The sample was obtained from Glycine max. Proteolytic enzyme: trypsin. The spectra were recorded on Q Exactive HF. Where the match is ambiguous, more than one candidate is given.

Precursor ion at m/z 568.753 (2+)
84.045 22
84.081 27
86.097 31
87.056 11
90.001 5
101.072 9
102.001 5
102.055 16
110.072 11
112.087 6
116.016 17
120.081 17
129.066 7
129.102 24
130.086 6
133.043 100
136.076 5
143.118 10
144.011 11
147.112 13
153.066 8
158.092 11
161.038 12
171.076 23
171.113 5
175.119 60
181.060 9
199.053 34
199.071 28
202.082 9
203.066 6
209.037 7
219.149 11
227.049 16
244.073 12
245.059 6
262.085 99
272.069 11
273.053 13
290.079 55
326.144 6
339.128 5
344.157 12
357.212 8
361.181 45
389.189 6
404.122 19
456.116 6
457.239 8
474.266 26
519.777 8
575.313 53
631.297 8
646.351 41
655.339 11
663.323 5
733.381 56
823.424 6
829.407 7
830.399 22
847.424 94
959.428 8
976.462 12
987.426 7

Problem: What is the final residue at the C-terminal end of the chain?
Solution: Arginine (R).

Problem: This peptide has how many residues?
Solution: 10 amino acid residues.

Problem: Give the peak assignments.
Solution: 175.119 y1 +R; 361.181 y3 +GE; 474.266 y4 +L; 575.313 y5 +T; 646.351 y6 +A; 733.381 y7 +S; 847.424 y8 +N; 976.462 y9 +E; 290.079 b2 +C[Carbamidomethyl]E; 404.122 b3 +N; 158.092 y1-17; 344.157 y3-17; 457.239 y4-17; 829.407 y8-18; 830.399 y8-17; 272.069 b2-18; 133.043 a1; 262.085 a2; 143.118 internal-LG-28; 171.113 internal-LG; 202.082 internal-NS; 84.045 immonium E-18; 86.097 immonium L/I; 87.056 immonium N; 102.055 immonium E; 112.087 immonium R-17

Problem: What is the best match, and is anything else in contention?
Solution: C[Carbamidomethyl]ENSATLGER (prob. 0.99)

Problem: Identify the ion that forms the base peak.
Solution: The ion at m/z 133.043 is a1, corresponding to the first residue (C), charge 1+, minus CO.

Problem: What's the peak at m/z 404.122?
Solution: The peak at m/z 404.122 comes from b3, that is, the first 3 residues (CEN), charge 1+.